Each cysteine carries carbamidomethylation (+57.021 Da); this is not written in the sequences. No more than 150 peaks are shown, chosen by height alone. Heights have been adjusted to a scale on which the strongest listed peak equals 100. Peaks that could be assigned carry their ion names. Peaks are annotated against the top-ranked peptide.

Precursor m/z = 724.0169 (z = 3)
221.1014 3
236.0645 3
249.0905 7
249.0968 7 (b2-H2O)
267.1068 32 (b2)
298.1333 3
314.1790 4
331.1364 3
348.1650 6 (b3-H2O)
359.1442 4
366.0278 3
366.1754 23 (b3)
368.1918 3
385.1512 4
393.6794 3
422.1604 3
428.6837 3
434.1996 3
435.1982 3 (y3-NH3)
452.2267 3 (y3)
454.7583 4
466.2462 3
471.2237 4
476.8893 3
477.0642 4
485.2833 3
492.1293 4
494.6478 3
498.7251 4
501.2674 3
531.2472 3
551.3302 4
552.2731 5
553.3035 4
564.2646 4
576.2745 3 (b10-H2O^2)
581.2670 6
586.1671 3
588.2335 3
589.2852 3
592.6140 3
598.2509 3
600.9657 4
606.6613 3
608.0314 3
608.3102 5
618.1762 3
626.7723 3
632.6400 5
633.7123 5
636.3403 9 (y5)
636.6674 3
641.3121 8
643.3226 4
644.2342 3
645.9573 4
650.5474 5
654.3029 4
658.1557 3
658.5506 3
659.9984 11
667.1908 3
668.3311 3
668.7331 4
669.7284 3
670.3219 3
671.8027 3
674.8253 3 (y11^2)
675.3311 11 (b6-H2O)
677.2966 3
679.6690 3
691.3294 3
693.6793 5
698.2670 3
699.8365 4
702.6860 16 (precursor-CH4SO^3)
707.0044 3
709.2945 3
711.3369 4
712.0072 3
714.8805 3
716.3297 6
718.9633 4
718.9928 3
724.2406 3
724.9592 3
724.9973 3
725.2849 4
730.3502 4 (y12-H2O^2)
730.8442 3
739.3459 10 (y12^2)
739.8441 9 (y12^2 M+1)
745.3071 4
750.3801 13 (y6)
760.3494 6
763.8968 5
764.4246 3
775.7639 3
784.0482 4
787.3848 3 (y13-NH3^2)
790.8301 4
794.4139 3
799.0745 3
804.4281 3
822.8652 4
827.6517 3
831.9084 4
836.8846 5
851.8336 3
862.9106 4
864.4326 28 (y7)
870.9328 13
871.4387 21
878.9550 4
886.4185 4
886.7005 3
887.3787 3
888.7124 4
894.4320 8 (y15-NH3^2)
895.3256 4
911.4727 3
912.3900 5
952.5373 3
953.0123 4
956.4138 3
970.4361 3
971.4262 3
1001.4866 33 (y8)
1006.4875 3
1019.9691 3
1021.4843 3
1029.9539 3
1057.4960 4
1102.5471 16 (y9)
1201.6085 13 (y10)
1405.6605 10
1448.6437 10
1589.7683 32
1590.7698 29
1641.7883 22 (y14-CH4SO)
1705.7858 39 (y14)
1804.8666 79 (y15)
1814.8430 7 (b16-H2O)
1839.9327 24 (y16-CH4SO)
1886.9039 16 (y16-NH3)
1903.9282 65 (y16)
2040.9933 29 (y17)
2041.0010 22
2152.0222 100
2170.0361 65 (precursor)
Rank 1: EHVVDLEM(+15.99)VTHNNALNYR (secure)
PTMs: oxidation on M8; Monoisotopic mass: 2169.0273 Da; Matched intensity: 48%; Neutral mass: 2169.029 Da

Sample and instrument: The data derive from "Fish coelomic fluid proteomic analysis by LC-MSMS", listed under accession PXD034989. Proteins were cut into peptides with trypsin. The spectra were recorded on timsTOF Pro.